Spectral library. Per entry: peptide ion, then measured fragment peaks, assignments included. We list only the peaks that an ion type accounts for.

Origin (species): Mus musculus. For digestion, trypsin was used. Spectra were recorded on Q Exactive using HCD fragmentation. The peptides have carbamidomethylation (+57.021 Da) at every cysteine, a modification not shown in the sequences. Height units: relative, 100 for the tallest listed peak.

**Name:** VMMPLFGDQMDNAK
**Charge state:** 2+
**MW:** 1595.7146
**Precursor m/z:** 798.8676
ProductMz;int;ion
120.081;12.6;immonium F
129.102;6.4;y1-H2O
183.149;48.8;int(PL-CO)
203.122;71.1;a2
211.145;34.5;int(PL)
231.117;100.0;b2
332.193;9.1;y3
342.187;7.0;int(MPL)
358.211;10.8;int(PLF)
447.222;10.0;y4
530.265;12.4;int(PLFGD)
618.288;58.5;y11(2+)
706.316;23.1;y6
878.358;70.5;y8
1025.440;90.2;y9
1138.522;38.7;y10
1235.569;97.8;y11
$$$$
Certainty: high, 99%

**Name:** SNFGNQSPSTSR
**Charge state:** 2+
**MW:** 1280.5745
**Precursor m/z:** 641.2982
ProductMz;int;ion
120.081;39.0;immonium F
174.087;4.1;a2
175.120;5.3;y1
185.056;5.0;b2-NH3
202.083;95.0;b2
262.151;6.1;y2
319.140;4.6;int(NFG)
349.150;7.3;b3
363.202;5.1;y3
389.148;8.8;b4-NH3
540.759;7.7;y10(2+)
547.284;100.0;y5
634.317;67.7;y6
745.347;5.5;y7-NH3
762.374;32.1;y7
876.412;22.2;y8
916.408;5.9;y9-NH3
933.440;75.0;y9
1080.509;22.7;y10
$$$$
Certainty: high, 99%